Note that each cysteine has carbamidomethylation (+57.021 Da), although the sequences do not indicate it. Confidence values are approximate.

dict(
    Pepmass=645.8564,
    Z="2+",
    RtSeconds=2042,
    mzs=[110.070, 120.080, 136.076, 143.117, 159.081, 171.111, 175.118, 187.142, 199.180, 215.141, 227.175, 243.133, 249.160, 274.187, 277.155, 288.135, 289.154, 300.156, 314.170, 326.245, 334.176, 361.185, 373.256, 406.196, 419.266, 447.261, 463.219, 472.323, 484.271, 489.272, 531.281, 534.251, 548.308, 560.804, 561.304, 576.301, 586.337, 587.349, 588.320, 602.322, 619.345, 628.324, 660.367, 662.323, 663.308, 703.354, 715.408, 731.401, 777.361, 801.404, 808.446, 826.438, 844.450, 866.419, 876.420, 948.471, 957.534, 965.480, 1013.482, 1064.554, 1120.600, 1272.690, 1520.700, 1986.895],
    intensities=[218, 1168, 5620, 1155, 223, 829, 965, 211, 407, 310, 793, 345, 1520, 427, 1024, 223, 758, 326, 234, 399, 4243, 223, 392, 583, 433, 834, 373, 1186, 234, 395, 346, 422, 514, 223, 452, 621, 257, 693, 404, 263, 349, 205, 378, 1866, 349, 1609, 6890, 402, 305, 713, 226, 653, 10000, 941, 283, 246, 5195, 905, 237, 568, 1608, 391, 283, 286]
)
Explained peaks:
y1+ 175.118
y2+ 274.187
y3+ 373.256
y4+ 472.323
y5+ 587.349
y7+ 715.408
y8+ 844.450
y9+ 957.534
y10+ 1120.600
y10++ 560.804
b2+ 171.111
b3+ 334.176
b4+ 447.261
b5+ 576.301
y8-H2O+ 826.438
a2+ 143.117
a4+ 419.266
a5+ 548.308
internal LE 243.133
internal LY-CO 249.160
internal LY 277.155
internal LEA 314.170
internal YLE 406.196
immonium Y 136.076
Best hit: GLYLEAGDVVVR 0.99
Calculated monoisotopic mass: 1289.6980 Da
Precursor mass error: +0.2 ppm
Explained intensity: 71%
Backbone bonds with an ion: 9 of 11
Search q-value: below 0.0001
Organism: Homo sapiens
Observed mass: 1289.698 Da
Order not shown by the fragments: G1-L2, A6-G7

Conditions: The study covers Homo sapiens and Trypanosoma cruzi cruzi. Cleavage enzyme: trypsin. The instrument in this experiment was TripleTOF 6600.